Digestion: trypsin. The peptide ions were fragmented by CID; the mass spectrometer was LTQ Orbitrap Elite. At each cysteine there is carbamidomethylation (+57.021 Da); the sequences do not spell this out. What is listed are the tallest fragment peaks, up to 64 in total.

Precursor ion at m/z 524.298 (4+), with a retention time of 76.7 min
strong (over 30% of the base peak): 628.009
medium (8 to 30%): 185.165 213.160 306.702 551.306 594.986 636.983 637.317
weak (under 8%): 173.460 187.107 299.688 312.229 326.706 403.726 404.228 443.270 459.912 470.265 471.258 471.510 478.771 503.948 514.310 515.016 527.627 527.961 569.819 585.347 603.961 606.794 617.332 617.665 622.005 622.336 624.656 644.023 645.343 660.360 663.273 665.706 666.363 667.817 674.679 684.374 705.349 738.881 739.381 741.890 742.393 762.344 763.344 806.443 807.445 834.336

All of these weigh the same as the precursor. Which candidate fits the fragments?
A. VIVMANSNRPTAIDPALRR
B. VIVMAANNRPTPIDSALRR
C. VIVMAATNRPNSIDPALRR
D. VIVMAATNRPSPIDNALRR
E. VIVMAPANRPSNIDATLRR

Answer: C

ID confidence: near certain, 99%
Ions assigned: 628.009: y17+++; 594.986: y16+++; 551.306: y15+++; 213.160: b2+; 185.165: a2+; 306.702: y5++; 527.961: y14+++ isotope; 527.627: y14+++; 503.948: y13+++; 312.229: b3+; 471.258: y17++++; 471.510: y17++++ isotope; 470.265: y12+++; 514.310: b5+; 742.393: b14++ isotope; 443.270: b4+; 569.819: y10++; 741.890: b14++; 478.771: b9++; 665.706: y18+++; 585.347: b6+; 684.374: b13++